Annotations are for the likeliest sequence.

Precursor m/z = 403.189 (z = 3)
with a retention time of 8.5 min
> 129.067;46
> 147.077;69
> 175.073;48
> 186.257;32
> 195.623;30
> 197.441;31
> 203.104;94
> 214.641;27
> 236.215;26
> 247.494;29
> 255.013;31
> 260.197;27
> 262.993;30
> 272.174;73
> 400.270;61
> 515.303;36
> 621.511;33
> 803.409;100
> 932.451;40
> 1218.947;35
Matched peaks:
ion	m/z
y2	272.174
y3	400.270
y4	515.303
y7	803.409
y8	932.451
b2	175.073
a2	147.077
Matches:
* SSTESNSDKPR: firm, 99%
Modified residues: none
Calculated monoisotopic mass: 1206.5477 Da
Explained intensity: 48%
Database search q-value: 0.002
Protein: Inner centromere protein A isoform X1 (LOC113502905, A0A7E5WIE1)
Position in protein: 94-104

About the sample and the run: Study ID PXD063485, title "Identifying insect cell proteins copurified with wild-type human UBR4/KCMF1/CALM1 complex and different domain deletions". Sample: Trichoplusia ni. The sample: strain: High Five cells; material: purified recombinant human UBR4/KCMF1/CALM1 complex with copurified insect proteins; extract: HisTrap affinity and size-exclusion purification. Proteins were cut into peptides with trypsin. Fragment spectra were generated by HCD and measured on Orbitrap Exploris 480.